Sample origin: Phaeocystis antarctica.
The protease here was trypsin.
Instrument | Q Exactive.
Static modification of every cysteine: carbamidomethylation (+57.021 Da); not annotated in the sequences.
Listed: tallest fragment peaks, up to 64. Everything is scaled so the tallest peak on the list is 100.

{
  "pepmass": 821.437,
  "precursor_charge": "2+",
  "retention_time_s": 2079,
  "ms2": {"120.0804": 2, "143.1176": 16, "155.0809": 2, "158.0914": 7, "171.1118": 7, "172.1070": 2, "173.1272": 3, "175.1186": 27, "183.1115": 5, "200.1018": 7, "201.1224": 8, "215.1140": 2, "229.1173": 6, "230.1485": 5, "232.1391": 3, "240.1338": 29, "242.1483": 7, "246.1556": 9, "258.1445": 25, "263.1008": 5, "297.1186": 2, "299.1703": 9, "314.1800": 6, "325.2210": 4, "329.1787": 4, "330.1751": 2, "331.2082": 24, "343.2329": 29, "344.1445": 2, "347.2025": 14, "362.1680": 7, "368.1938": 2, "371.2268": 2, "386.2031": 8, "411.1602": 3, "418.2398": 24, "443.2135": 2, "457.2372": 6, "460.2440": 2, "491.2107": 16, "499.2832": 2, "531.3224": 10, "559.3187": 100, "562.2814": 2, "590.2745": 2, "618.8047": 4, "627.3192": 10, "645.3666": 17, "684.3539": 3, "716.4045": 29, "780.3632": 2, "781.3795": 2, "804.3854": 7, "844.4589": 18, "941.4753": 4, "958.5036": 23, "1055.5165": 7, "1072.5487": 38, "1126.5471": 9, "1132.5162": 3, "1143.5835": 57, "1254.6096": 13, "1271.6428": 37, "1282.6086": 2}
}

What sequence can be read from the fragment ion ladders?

The precursor is at m/z 821.437, its charge is 2+, and its neutral mass is 1640.859 Da.

The y-ion series, read from the C-terminus, with a start of 19.018 (water plus a proton):
y1 175.1186: +156.1008 = R
y2 246.1556: +71.0370 = A
y3 347.2025: +101.0469 = T
y4 418.2398: +71.0373 = A
y5 531.3224: +113.0826 = L/I
y6 645.3666: +114.0442 = N
y7 716.4045: +71.0379 = A
y8 844.4589: +128.0544 = Q
y9 958.5036: +114.0447 = N
y10 1072.5487: +114.0451 = N
y11 1143.5835: +71.0348 = A
y12 1271.6428: +128.0593 = Q
Last y -> MH+ (whole peptide): 370.22 = a gap of unknown composition

b ions: N-terminus first, starting mass one proton (1.007):
b2 201.1224: +200.1151 = perhaps L/I + S, or T + V (order unknown)
b3 258.1445: +57.0221 = G
b4 371.2268: +113.0823 = L/I
b5 499.2832: +128.0564 = Q

Reading, N- to C-terminus: {200.1151}GLQANNQANLATAR (unresolved stretches are given as masses). Read L as L or I.

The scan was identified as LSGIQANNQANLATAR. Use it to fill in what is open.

Gap 200.1151 -> LS (200.116)
The peptide's calculated mass is 1640.859 Da.

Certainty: 99%
Ions assigned: 175.1186 = y1, 246.1556 = y2, 347.2025 = y3, 418.2398 = y4, 531.3224 = y5, 645.3666 = y6, 716.4045 = y7, 844.4589 = y8, 958.5036 = y9, 1072.5487 = y10, 1143.5835 = y11, 1271.6428 = y12, 201.1224 = b2, 258.1445 = b3, 371.2268 = b4, 499.2832 = b5, 158.0914 = y1-NH3, 330.1751 = y3-NH3, 941.4753 = y9-NH3, 1055.5165 = y10-NH3, 1126.5471 = y11-NH3, 1254.6096 = y12-NH3, 627.3192 = y12-H2O++, 183.1115 = b2-H2O, 240.1338 = b3-H2O, 781.3795 = b8-NH3, 173.1272 = a2, 230.1485 = a3, 343.2329 = a4, 143.1176 = int(GI-CO), 171.1118 = int(GI), 172.1070 = int(QA-CO), 200.1018 = int(QA), 242.1483 = int(IQ), 299.1703 = int(GIQ), 386.2031 = int(SGIQ)